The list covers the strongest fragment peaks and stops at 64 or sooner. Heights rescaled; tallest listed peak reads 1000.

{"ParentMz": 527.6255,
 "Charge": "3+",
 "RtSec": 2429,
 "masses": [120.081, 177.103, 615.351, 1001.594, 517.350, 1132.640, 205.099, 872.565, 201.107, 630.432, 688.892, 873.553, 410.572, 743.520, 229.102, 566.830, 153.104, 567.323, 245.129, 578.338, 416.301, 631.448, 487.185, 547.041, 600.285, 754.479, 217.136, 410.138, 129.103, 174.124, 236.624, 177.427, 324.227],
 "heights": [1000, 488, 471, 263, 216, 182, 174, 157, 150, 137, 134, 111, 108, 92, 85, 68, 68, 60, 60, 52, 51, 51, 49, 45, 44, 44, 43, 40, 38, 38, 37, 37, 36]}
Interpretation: GFFPMEELLTLRK, almost certain
Formula: C74H117N17O19S
Mass error: +7.2 ppm
Explained intensity: 85%
Bonds covered: 9 of 12
Matched peaks: imm F 120.081, y1-H2O 129.103, a2 177.103, internal PM-CO 201.107, b2 205.099, internal FP-CO 217.136, internal PM 229.102, internal FP 245.129, y10+++ 410.572, y3 416.301, y4 517.350, y9++ 566.830, y10++ 615.351, y5 630.432, y11++ 688.892, y6 743.520, y7 872.565, y8 1001.594, y9 1132.640

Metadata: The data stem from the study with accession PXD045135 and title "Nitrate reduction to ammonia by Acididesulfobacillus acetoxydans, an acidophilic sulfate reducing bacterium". Sample species: Acididesulfobacillus acetoxydans. Experimental condition: strain: DSM 29876; material: cells; medium: anoxic basal medium with glycerol and yeast extract; time: mid-exponential phase; treatment: nitrate as electron acceptor (20 mM nitrate). The peptides result from digestion with trypsin. Measured on Orbitrap Exploris 480 (HCD).